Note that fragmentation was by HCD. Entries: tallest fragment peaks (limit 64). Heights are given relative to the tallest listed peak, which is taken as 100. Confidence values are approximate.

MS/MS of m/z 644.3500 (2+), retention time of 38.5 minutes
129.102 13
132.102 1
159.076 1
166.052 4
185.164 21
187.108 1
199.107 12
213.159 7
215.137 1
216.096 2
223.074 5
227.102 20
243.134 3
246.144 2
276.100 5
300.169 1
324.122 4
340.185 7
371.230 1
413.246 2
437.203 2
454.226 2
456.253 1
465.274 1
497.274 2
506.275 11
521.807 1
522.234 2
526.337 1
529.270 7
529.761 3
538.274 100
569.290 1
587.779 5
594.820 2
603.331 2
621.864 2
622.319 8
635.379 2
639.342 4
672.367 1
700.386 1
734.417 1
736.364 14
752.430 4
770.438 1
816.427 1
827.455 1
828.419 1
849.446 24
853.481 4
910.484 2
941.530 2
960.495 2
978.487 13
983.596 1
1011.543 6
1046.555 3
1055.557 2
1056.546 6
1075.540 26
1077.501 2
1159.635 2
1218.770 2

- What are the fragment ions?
  159.076 -> y2-CH4SO; 166.052 -> y1; 185.164 -> a2; 199.107 -> internal PE-CO; 213.159 -> b2; 215.137 -> internal LT; 223.074 -> y2; 227.102 -> internal PE; 243.134 -> internal EL; 324.122 -> y3; 340.185 -> internal IPE; 413.246 -> internal LNGK; 437.203 -> y4; 454.226 -> internal PELN; 506.275 -> y10-CH4SO++; 529.270 -> y10-H2O++; 529.761 -> y10-NH3++; 538.274 -> y10++; 594.820 -> y11++; 622.319 -> y6; 639.342 -> internal PELNGK; 672.367 -> y7-CH4SO; 736.364 -> y7; 849.446 -> y8; 978.487 -> y9; 1011.543 -> y10-CH4SO; 1075.540 -> y10

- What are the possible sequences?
  VIPELNGKLTGM(ox)
Confidence in the match: 0.99
Alternative assignments: -